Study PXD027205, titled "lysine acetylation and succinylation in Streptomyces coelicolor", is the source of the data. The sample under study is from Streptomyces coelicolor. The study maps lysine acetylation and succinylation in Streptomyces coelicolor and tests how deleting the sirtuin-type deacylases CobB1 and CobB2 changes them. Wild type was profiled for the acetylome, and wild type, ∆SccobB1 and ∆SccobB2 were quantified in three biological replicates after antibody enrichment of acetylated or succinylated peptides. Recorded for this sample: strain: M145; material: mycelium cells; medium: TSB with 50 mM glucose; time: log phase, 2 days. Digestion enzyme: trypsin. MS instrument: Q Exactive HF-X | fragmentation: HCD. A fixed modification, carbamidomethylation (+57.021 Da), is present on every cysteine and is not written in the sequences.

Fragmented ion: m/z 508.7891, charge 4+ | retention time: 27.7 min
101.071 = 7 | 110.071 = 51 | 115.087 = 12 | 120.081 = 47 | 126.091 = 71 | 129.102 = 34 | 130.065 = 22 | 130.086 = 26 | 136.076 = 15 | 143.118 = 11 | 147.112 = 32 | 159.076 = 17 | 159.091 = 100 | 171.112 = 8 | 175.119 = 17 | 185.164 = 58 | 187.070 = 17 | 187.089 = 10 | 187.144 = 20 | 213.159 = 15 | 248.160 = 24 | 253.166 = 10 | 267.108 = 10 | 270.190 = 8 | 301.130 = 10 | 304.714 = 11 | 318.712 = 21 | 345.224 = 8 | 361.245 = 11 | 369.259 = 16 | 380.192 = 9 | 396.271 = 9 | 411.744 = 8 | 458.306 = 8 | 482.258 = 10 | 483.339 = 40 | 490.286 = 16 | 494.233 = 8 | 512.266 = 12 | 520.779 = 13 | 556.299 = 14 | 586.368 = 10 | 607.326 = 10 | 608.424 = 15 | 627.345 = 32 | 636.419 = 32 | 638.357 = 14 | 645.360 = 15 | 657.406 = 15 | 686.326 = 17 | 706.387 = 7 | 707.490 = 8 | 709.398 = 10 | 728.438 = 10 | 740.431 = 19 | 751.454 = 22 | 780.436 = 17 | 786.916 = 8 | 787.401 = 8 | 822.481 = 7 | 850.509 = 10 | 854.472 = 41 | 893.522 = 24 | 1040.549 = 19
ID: VLRPK(ac)VDAAWNLHELTK
Certainty: high, 99%
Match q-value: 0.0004
Measured neutral mass: 2031.127 Da
Stretches of unproven order: V1-L2, P4-K5, V6-D7
Ion assignments: 147.112 [y1 +K] | 248.160 [y2 +T] | 361.245 [y3 +L] | 490.286 [y4 +E] | 627.345 [y5 +H] | 740.431 [y6 +L] | 854.472 [y7 +N] | 1040.549 [y8 +W] | 520.779 [y8²⁺] | 556.299 [y9²⁺ +A] | 607.326 [y15³⁺] | 213.159 [b2 +VL] | 369.259 [b3 +R] | 636.419 [b5 +PK(ac)] | 318.712 [b5²⁺] | 850.509 [b7 +VD] | 129.102 [y1-H2O] | 130.086 [y1-NH3] | 512.266 [y8-NH3²⁺] | 185.164 [a2] | 608.424 [a5] | 159.076 [internal DA-CO] | 187.070 [internal DA] | 267.108 [internal HE] | 270.190 [internal LR] | 301.130 [internal WN] | 380.192 [internal LHE] | 482.258 [internal PK(ac)VD] | 494.233 [internal NLHE] | 110.071 [H immonium] | 126.091 [K(ac)-NH3 immonium] | 143.118 [K(ac) immonium] | 159.091 [W immonium]